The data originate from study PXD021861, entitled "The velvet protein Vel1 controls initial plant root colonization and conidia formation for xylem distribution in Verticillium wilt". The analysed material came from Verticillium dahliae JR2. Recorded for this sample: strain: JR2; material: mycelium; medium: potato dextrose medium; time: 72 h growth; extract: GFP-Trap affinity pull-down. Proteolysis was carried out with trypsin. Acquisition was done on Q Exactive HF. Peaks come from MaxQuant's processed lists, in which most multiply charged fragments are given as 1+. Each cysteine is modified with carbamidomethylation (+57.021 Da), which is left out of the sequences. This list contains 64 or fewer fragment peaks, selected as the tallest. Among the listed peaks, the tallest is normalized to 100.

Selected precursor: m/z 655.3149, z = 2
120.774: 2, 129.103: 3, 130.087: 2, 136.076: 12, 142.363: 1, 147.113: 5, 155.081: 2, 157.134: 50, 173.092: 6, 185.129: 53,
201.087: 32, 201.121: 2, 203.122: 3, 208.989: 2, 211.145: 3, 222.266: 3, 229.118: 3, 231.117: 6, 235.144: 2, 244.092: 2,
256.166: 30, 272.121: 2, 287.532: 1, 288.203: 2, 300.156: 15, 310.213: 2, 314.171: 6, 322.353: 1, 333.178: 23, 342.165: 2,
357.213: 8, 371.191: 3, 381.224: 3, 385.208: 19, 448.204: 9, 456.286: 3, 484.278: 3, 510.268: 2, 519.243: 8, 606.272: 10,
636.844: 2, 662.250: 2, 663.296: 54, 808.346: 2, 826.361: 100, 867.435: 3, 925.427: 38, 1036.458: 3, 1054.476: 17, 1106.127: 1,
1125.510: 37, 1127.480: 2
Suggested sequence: ALAEVYGSADGEK, 99%
Modifications: none | Elemental formula: C56H88N14O22 | Calculated mass: 1308.6198 Da | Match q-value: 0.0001 | Measured neutral mass: 1308.615 Da
Fragment annotation:
826.361  y8
663.296  y7
185.129  b2
157.134  a2
925.427  y9
1125.510  y11
201.087  int(AE)
256.166  b3
333.178  y3
385.208  b4
1054.476  y10
300.156  int(AEV)
136.076  imm. Y
606.272  y6
448.204  y4
519.243  y5
357.213  a4
173.092  int(AE-CO)
314.171  int(LAE)
147.113  y1
484.278  b5
129.103  y1-H2O
1036.458  y10-H2O
456.286  a5
229.118  int(EV)
808.346  y8-H2O
130.087  y1-NH3
244.092  int(ADG)